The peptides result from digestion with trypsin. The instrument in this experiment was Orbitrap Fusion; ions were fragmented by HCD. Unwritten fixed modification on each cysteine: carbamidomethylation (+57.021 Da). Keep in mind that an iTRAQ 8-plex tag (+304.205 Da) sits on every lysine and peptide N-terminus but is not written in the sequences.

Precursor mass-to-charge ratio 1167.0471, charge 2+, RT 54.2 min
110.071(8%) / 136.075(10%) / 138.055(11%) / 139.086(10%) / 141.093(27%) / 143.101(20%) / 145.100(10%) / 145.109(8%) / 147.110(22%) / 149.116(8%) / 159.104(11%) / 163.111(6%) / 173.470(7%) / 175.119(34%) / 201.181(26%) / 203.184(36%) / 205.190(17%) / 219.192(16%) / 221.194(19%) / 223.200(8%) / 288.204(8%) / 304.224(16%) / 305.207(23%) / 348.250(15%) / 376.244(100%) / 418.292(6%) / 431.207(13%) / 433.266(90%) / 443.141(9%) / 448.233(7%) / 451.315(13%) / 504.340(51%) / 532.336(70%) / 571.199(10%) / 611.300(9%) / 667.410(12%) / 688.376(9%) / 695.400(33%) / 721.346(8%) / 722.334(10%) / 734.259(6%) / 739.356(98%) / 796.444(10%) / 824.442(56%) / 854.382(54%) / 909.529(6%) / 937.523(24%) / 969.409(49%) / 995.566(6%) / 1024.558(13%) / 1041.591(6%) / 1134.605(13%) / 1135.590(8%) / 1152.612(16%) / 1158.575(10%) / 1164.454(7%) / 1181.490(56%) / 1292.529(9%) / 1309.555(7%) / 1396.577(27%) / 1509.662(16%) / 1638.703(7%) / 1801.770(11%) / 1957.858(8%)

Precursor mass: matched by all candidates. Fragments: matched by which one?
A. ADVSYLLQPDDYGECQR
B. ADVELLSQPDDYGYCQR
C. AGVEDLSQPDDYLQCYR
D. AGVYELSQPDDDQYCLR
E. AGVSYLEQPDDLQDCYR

Answer D: AGVYELSQPDDDQYCLR. A count of matched b and y ions gives 3 for A, 3 for B, 7 for C, 22 for D and 12 for E.

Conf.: near certain
Assignments: 175.119 = y1; 288.204 = y2; 448.233 = y3; 611.300 = y4; 739.356 = y5; 854.382 = y6; 969.409 = y7; 1181.490 = y9; 1309.555 = y10; 1396.577 = y11; 1509.662 = y12; 1638.703 = y13; 1801.770 = y14; 1957.858 = y16; 376.244 = b1; 433.266 = b2; 532.336 = b3; 695.400 = b4; 824.442 = b5; 937.523 = b6; 1024.558 = b7; 1152.612 = b8; 431.207 = y3-NH3; 722.334 = y5-NH3; 1164.454 = y9-NH3; 1292.529 = y10-NH3; 1134.605 = b8-H2O; 1135.590 = b8-NH3; 348.250 = a1; 504.340 = a3; 667.410 = a4; 796.444 = a5; 909.529 = a6; 443.141 = int(PDDD); 571.199 = int(PDDDQ); 734.259 = int(PDDDQY); 136.075 = imm Y